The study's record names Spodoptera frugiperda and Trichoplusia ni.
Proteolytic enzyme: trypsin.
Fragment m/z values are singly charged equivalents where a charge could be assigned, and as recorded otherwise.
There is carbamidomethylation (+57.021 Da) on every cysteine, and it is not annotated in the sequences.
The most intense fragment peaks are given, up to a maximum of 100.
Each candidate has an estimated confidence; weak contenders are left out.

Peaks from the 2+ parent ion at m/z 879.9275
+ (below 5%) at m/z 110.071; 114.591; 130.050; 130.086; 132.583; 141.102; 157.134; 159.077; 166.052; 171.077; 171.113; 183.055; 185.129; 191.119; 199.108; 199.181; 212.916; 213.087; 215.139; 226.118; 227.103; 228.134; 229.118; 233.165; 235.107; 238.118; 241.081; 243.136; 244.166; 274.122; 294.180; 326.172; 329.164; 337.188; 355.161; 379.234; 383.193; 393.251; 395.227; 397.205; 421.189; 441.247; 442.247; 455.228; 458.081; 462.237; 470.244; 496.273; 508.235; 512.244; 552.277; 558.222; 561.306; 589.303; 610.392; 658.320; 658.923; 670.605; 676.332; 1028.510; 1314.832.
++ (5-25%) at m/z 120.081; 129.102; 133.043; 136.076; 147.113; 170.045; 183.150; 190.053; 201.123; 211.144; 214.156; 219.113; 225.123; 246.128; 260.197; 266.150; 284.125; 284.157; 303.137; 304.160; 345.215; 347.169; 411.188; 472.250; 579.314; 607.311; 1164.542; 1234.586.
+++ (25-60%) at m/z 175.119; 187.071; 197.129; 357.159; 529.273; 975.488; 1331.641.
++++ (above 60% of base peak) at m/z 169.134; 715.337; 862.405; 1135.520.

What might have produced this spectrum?
1) QLGEPVCLFGEGPAER - 0.99

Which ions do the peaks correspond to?
mz,ion
120.081,immonium F
133.043,immonium C(cam)
159.077,internal GE-28
169.134,internal PV-28
171.113,internal LG
175.119,y1
187.071,internal GE
197.129,internal PV
199.108,internal EP-28
214.156,a2
225.123,b2-17
226.118,internal GPA
227.103,internal EP
246.128,internal CL-28
274.122,internal CL
284.125,internal GEP
304.160,y2
326.172,internal EPV
355.161,internal EGPA
357.159,internal PVC
383.193,internal GEPV
397.205,internal LGEP
411.188,b4-17
421.189,internal CLF
455.228,y4-17
470.244,internal PVCL
472.250,y4
508.235,b5-17
512.244,y5-17
529.273,y5
607.311,b6-17
658.320,y6
715.337,y7
862.405,y8
975.488,y9
1135.520,y10
1234.586,y11
1331.641,y12

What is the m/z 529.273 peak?
It is y5 at m/z 529.273: the last 5 residues (GPAER), charge 1+.